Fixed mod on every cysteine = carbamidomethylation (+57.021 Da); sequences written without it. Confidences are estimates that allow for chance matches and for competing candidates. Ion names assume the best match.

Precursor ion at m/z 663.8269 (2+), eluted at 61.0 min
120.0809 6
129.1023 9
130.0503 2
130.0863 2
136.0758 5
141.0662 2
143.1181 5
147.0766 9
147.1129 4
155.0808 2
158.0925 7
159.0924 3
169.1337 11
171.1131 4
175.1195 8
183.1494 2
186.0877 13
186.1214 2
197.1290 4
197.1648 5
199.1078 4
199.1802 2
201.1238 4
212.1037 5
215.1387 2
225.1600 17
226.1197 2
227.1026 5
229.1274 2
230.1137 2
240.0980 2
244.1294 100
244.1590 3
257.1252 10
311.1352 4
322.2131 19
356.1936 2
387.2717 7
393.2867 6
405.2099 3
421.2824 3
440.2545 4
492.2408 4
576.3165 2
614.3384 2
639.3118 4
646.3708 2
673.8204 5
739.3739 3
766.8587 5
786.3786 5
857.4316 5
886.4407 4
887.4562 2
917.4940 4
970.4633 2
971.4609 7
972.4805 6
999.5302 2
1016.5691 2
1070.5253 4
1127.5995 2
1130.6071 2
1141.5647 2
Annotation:
147.1129: y1 +K
405.2099: y5
492.2408: y6 +S
639.3118: y7 +F
786.3786: y8 +F
971.4609: y10 +NA
1070.5253: y11 +V
1141.5647: y12 +A
186.0877: b2 +NA
257.1252: b3 +A
356.1936: b4 +V
129.1023: y1-H2O
130.0863: y1-NH3
240.0980: b3-NH3
158.0925: a2
229.1274: a3
120.0809: imm. F
Peptide: NAAVNAFFSGGSGK, probability 99%
Modifications: none | Calculated monoisotopic mass: 1325.6364 Da | Mass error: +2.1 ppm | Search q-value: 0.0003 | Measured neutral mass: 1325.639 Da

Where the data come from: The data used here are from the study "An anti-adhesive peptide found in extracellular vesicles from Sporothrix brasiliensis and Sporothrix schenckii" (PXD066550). The sample under study is from Sporothrix sp. Protease: trypsin. Spectra were acquired by HCD fragmentation; the instrument was Orbitrap Exploris 480.